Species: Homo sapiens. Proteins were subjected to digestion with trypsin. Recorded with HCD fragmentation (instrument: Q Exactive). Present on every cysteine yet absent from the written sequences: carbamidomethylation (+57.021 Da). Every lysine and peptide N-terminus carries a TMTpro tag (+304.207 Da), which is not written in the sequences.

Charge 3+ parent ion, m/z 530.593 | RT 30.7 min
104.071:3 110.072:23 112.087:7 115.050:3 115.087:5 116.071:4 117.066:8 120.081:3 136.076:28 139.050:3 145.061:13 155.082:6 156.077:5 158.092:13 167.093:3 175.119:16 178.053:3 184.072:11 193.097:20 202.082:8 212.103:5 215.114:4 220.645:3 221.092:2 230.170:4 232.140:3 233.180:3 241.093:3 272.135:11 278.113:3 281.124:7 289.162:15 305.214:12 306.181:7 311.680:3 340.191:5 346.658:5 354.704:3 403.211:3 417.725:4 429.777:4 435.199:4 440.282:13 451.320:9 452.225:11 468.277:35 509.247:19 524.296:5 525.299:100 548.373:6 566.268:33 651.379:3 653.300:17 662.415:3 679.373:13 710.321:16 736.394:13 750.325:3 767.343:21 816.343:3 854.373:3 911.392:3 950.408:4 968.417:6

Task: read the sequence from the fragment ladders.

Given a precursor m/z of 530.593 and a charge of 3+, the neutral mass equals 1588.757 Da.

Series: y; read from: C-terminus; start: water plus a proton (19.018):
y1 175.119: +156.101 = R
y2 232.140: +57.021 = G
y3 289.162: +57.022 = G
y4 452.225: +163.063 = Y
y5 509.247: +57.022 = G
y6 566.268: +57.021 = G
y7 653.300: +87.032 = S
y8 710.321: +57.021 = G
y9 767.343: +57.022 = G
y10 854.373: +87.030 = S
y11 911.392: +57.019 = G
y12 968.417: +57.025 = G
MH+ minus the last y ion: 621.35 = a stretch of undetermined residues

b ladder, read from the N-terminal end, beginning with a proton (1.007):
b1 468.277: +467.270 = Y with the terminal +304.21
b2 525.299: +57.022 = G
b4 679.373: +154.074 = a gap that fits G + P (order open)
b5 736.394: +57.021 = G

Across the two ladders, b 525.299 to the complement of y 968.417: 97.06 = P

The peptide that matches is YGPGGSGGSGGYGGR, with a calculated mass of 1588.755 Da.

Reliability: confident, 99%
Fragment ions: 112.087 = imm. R-NH3 | 115.050 = internal GG | 117.066 = internal GS-CO | 136.076 = imm. Y | 145.061 = internal GS | 155.082 = internal GP | 158.092 = y1-NH3 | 175.119 = y1 | 184.072 = internal GGS-H2O | 193.097 = internal GY-CO | 202.082 = internal GGS | 212.103 = internal GPG | 215.114 = y2-NH3 | 221.092 = internal GY | 232.140 = y2 | 272.135 = y3-NH3 | 278.113 = internal GGY | 289.162 = y3 | 305.214 = tag ion | 346.658 = y8-H2O++ | 435.199 = y4-NH3 | 440.282 = a1 | 452.225 = y4 | 468.277 = b1 | 509.247 = y5 | 525.299 = b2 | 566.268 = y6 | 651.379 = a4 | 653.300 = y7 | 679.373 = b4 | 710.321 = y8 | 736.394 = b5 | 767.343 = y9 | 854.373 = y10 | 911.392 = y11 | 950.408 = y12-H2O | 968.417 = y12